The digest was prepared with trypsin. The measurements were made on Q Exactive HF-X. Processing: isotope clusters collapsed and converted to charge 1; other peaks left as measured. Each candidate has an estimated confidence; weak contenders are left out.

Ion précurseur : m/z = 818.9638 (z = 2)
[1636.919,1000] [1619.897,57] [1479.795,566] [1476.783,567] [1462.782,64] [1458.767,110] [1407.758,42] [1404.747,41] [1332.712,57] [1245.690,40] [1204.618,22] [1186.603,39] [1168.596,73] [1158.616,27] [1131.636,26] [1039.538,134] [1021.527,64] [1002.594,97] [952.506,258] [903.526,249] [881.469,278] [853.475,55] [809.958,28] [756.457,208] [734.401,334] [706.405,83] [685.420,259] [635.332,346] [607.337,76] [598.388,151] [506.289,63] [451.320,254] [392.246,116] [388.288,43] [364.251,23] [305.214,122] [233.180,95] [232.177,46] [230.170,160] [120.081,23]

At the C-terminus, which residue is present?
Lysine [K].

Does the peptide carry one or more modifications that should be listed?
The answer is yes: a TMTpro tag on the N-terminus and a TMTpro tag on K9.

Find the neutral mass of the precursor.
It comes to 1635.913 Da, via (m/z − 1.00728) × 2.

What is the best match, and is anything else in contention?
1. [+304.2071]-SNEVFASFK[+304.2071] [99%]

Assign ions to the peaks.
451.320 is y1, 598.388 is y2, 685.420 is y3, 756.457 is y4, 903.526 is y5, 1002.594 is y6, 1131.636 is y7, 1245.690 is y8, 392.246 is b1, 506.289 is b2, 635.332 is b3, 734.401 is b4, 881.469 is b5, 952.506 is b6, 1039.538 is b7, 1186.603 is b8, 1021.527 is b7-18, 1168.596 is b8-18, 364.251 is a1, 607.337 is a3, 706.405 is a4, 853.475 is a5, 1158.616 is a8, 809.958 is precursor-18(2+), 1636.919 is precursor, 120.081 is immonium F, 305.214 is intact tag

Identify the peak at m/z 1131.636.
That's y7 at m/z 1131.636, in other words the last 7 residues (EVFASFK), charge 1+.

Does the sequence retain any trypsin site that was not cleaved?
None present.

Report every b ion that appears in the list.
b1, b2, b3, b4, b5, b6, b7 and b8.